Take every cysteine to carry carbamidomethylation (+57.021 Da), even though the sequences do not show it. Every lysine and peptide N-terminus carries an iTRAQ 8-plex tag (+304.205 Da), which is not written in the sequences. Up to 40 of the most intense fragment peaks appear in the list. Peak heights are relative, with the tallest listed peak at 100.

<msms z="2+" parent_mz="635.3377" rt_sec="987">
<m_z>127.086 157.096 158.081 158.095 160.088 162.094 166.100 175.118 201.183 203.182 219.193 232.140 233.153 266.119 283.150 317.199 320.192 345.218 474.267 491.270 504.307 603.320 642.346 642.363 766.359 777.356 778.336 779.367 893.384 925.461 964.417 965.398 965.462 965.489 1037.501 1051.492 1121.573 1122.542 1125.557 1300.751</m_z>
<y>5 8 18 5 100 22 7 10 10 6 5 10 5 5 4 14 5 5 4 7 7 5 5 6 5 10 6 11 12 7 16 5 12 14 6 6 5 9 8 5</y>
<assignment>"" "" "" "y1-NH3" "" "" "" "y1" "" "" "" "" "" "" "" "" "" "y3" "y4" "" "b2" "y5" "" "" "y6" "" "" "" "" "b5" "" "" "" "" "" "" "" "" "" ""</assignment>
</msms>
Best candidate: AQYEEVAR, probability 90%
Modifications: only the fixed ones | Formula: C48[13C]7H88N15[15N]O18 | Calculated monoisotopic mass: 1268.6668 Da | Bond coverage: 5 of 7 | Protein: Keratin, type II cuticular Hb4 (Krt84, Q99M73) | Position in protein: 347-354 | Observed mass: 1268.661 Da | Residues the ladder does not order: A1-Q2, V6-A7

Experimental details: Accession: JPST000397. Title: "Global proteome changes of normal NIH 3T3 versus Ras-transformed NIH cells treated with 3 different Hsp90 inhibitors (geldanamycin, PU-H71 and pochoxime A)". The sample material stems from Mus musculus. Experimental condition: material: cultured fibroblast cells; time: 24 h treatment; medium: DMEM with 10% fetal bovine serum; mixed in run: normal NIH-3T3 and Ras-transformed NIH-3T3 cells treated with vehicle (DMSO), geldanamycin, PU-H71 or pochoxime A. The peptides come from proteins digested with trypsin. Data were collected on TripleTOF 5600.